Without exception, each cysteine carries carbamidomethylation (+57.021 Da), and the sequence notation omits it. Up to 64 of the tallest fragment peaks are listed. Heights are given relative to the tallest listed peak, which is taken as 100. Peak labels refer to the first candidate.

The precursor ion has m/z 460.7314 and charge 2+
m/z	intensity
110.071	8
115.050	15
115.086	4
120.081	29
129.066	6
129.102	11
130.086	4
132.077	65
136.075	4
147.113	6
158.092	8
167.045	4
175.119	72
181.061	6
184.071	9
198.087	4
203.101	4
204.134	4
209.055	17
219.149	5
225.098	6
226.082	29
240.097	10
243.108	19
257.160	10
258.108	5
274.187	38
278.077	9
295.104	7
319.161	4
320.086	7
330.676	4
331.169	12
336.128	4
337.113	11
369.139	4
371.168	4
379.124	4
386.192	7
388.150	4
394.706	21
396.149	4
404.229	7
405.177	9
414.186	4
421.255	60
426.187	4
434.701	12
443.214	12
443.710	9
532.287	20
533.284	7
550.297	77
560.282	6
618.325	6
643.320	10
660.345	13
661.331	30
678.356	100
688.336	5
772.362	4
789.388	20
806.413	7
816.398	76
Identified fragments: 175.119 is y1 | 274.187 is y2 | 421.255 is y3 | 550.297 is y4 | 678.356 is y5 | 806.413 is y6 | 243.108 is b2 | 371.168 is b3 | 158.092 is y1-NH3 | 257.160 is y2-NH3 | 404.229 is y3-NH3 | 532.287 is y4-H2O | 660.345 is y5-H2O | 661.331 is y5-NH3 | 330.676 is y5-H2O²⁺ | 331.169 is y5-NH3²⁺ | 789.388 is y6-NH3 | 394.706 is y6-H2O²⁺ | 225.098 is b2-H2O | 226.082 is b2-NH3 | 240.097 is int QE-H2O | 258.108 is int QE | 405.177 is int QEF | 120.081 is F immonium
Assignment: NQQEFVR
Certainty: 0.99
Runners-up: none found
Modifications: none
Molecular formula: C39H61N13O13
Intensity explained: 61%
Cleavages seen: 6 of 6
Protein: Small ribosomal subunit protein eS19 (Rps19, Q9CZX8)
Location: 10-16

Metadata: The biological source of the sample is Mus musculus. Proteolysis: trypsin. MS2 spectra: HCD, acquired on Orbitrap Exploris 480.